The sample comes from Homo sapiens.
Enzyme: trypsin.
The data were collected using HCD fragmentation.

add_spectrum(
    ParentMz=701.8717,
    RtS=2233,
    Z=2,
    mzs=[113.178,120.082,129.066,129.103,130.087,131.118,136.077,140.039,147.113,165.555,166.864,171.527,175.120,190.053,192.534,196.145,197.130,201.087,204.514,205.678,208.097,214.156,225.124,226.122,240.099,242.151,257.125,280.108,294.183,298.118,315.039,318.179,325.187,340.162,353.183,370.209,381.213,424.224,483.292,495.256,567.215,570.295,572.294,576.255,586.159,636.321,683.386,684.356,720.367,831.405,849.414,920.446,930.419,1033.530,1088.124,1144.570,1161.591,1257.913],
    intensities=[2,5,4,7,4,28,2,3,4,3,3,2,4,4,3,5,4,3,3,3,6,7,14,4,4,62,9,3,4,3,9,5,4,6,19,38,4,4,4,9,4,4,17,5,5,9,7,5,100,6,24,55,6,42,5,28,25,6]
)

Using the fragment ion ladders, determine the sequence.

Taking the precursor at m/z 701.8717 with its charge of 2+, we get a neutral mass of 1401.729 Da.

Reading from the C-terminal end, the y series starts at water plus a proton (19.018):
y1 147.113: +128.095 = K
y2 294.183: +147.070 = F
y3 381.213: +87.030 = S
y4 495.256: +114.043 = N
y6 720.367: +225.111 = a gap that fits P + Q (order open)
y7 849.414: +129.047 = E
y8 920.446: +71.032 = A
y9 1033.530: +113.084 = L/I
y10 1161.591: +128.061 = Q
The last y ion falls 241.15 short of MH+, which corresponds to a gap that fits L/I + Q (order open)

Reading the b ions from the N-terminus, with a proton (1.007) as the start:
b2 242.151: +241.144 = a gap that fits L/I + Q (order open)
b3 370.209: +128.058 = Q
b4 483.292: +113.083 = L/I

Sequence with mass gaps: <241.144>QLAE<225.111>NSFK. Leu and Ile weigh the same, so both are written L.

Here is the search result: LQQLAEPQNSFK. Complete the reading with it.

- LQ: calculated 241.143, observed 241.144
- PQ: calculated 225.111, observed 225.111
Peptide mass: 1401.725 Da (calculated).

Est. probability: 99%
What each peak is: 120.082 imm F; 129.103 y1-H2O; 130.087 y1-NH3; 147.113 y1; 201.087 int AE; 214.156 a2; 225.124 b2-NH3; 242.151 b2; 257.125 int QQ; 294.183 y2; 340.162 int PQN; 353.183 b3-NH3; 370.209 b3; 381.213 y3; 483.292 b4; 495.256 y4; 572.294 y10-H2O 2+; 636.321 y11-H2O 2+; 720.367 y6; 831.405 y7-H2O; 849.414 y7; 920.446 y8; 1033.530 y9; 1144.570 y10-NH3; 1161.591 y10